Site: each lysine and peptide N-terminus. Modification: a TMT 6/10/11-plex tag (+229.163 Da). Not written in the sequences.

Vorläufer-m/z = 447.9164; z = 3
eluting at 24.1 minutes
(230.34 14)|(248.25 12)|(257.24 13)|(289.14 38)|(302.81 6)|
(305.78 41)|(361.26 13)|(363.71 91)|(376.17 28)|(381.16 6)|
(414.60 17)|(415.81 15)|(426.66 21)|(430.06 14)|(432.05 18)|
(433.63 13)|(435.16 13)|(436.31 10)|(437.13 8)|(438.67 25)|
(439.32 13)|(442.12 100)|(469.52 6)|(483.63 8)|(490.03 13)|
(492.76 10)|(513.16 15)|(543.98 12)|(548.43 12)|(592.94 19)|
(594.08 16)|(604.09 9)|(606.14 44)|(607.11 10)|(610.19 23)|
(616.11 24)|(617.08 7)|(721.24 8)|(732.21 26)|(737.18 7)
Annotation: y1 376.17, y2 513.16, y2^2+ 257.24, y3 610.19, y3^2+ 305.78, y5^2+ 426.66, b2 490.03, b3 604.09, b3^2+ 302.81, b4 732.21, b6^2+ 483.63, b1 or y4-17^2+ 361.26, parent-18^3+ 442.12
Match: MENQPHK - 0.99
PTMs: only the fixed ones | Molecular formula: C52[13C]8H98N14[15N]2O16S | Theoretical neutral mass: 1340.7277 Da | Error: -0.2 ppm | Protein: Tyrosine-protein kinase ABL2 (ABL2, P42684) | Organism: Homo sapiens | Specificity: one end was not made by the enzyme | Stretches of unproven order: M1-E2

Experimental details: Organism: Homo sapiens. enzyme=trypsin. The mass spectrometer used was Orbitrap Fusion Lumos, with CID as the fragmentation method. Fragment m/z values are accurate only to about 0.5.